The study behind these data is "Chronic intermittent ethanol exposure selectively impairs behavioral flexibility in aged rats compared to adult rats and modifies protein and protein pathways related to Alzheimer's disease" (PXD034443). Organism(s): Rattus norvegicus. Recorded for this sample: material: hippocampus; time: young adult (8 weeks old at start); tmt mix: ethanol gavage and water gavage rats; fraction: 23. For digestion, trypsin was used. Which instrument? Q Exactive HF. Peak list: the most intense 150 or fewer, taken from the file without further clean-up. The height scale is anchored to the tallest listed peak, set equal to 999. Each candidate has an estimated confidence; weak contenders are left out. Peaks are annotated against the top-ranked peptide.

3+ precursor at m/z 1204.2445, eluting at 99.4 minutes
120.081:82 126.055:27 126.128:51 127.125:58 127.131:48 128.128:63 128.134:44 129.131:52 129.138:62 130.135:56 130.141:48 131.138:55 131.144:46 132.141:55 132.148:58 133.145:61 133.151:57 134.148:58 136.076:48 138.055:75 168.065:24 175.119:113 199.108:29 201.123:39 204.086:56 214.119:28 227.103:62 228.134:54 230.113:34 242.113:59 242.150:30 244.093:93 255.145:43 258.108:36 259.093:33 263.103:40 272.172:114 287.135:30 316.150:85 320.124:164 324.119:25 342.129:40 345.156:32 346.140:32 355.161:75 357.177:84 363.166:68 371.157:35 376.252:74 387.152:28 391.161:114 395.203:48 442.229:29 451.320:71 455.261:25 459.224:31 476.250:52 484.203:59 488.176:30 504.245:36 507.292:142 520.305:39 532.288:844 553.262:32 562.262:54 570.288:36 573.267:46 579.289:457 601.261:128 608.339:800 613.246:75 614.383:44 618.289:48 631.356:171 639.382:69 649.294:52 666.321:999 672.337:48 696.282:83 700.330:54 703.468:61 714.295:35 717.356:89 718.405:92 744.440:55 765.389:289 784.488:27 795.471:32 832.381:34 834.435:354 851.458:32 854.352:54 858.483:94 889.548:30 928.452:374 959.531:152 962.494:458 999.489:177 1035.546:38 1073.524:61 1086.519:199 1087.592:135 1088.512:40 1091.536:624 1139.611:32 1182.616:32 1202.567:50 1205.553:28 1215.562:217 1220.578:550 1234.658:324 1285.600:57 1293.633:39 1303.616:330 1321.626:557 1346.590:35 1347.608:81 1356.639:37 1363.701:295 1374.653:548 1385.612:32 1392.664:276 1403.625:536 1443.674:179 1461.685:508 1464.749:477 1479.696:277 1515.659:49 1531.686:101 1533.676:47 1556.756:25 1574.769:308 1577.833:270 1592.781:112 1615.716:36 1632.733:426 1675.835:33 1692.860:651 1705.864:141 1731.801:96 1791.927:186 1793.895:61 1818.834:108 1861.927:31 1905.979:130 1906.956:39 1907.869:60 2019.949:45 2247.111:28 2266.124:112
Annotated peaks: y1 +R 175.119 | y3 +GY 395.203 | y5 +PS 579.289 | y6 +S 666.321 | y7 +V 765.389 | y8 +Y 928.452 | y9 +A 999.489 | y10 +S 1086.519 | y11 +E 1215.562 | y13 +GM 1403.625 | y14 +Q 1531.686 | y15 +T 1632.733 | y16 +V 1731.801 | y17 +S 1818.834 | b1 +[+304.2071]-A 376.252 | b2 +M 507.292 | b3 +T 608.339 | b5 +PE 834.435 | b6 +Q 962.494 | b7 +E 1091.536 | b8 +E 1220.578 | b9 +T 1321.626 | b10 +A 1392.664 | b11 +S 1479.696 | b12 +L 1592.781 | b13 +L 1705.864 | y5-NH3 562.262 | y6-NH3 649.294 | y13-H2O 1385.612 | y15-NH3 1615.716 | b7-H2O 1073.524 | b8-H2O 1202.567 | b9-H2O 1303.616 | b10-H2O 1374.653 | b11-H2O 1461.685 | b12-H2O 1574.769 | b15-H2O 1861.927 | b19-H2O 2247.111 | a9 1293.633 | int TP 199.108 | int SL 201.123 | int PE 227.103 | int TQ 230.113 | int PSG 242.113 | int EQ 258.108 | int EE 259.093 | int TQG 287.135 | int PEQ 355.161 | int EQE 387.152 | int PEQE 484.203 | int PEQEE 613.246 | int PEQEET 714.295 | Imm-Y 136.076 | reporter 126.128 | reporter 127.125 | reporter 127.131 | reporter 128.128 | reporter 128.134 | reporter 129.131 | reporter 129.138 | reporter 130.135 | reporter 130.141 | reporter 131.138 | reporter 131.144 | reporter 132.141 | reporter 132.148 | reporter 133.145 | reporter 133.151 | reporter 134.148
Suggested sequence: [+304.2071]-AMTPEQEETASLLSSVTQGMESAYVSPSGYR (prob. 99%)
PTMs: a TMTpro tag on the N-terminus
Formula: C147[13C]7H245N37[15N]2O56S2
Theoretical neutral mass: 3609.7139 Da
Intensity explained: 62%
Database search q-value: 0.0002
Organism: Rattus norvegicus
Measured neutral mass: 3609.712 Da
Residues the ladder does not order: P4-E5, G19-M20, P27-S28, G29-Y30